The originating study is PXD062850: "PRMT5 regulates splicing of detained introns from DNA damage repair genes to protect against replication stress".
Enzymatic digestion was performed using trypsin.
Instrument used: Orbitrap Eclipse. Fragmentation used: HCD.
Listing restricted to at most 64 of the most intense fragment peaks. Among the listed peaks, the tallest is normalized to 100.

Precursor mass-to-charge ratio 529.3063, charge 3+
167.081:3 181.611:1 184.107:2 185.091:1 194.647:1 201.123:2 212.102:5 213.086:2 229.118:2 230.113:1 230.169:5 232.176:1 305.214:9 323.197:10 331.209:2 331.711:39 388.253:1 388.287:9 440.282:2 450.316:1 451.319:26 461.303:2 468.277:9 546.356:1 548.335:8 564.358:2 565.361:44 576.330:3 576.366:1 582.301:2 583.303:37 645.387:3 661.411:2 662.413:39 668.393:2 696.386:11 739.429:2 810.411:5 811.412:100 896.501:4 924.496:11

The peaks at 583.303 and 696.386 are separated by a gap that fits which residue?
Observed difference: 113.083. Matching residue: leucine or isoleucine (L/I). Residue mass: 113.084.

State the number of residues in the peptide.
Residues: 8.

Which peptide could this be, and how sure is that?
[+304.2071]-YDIDLPNK[+304.2071]
ID confidence: confident
Not ruled out: none

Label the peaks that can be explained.
int. PN-CO at 184.107; int. DI-CO at 201.123; int. PN at 212.102; int. DI at 229.118; intact tag at 305.214; y3-NH3++ at 323.197; y3++ at 331.711; y4++ at 388.253; a1 at 440.282; y1 at 451.319; b1 at 468.277; y2-NH3 at 548.335; y2 at 565.361; b2 at 583.303; y3-NH3 at 645.387; y3 at 662.413; a3 at 668.393; b3 at 696.386; b4 at 811.412; a5 at 896.501; b5 at 924.496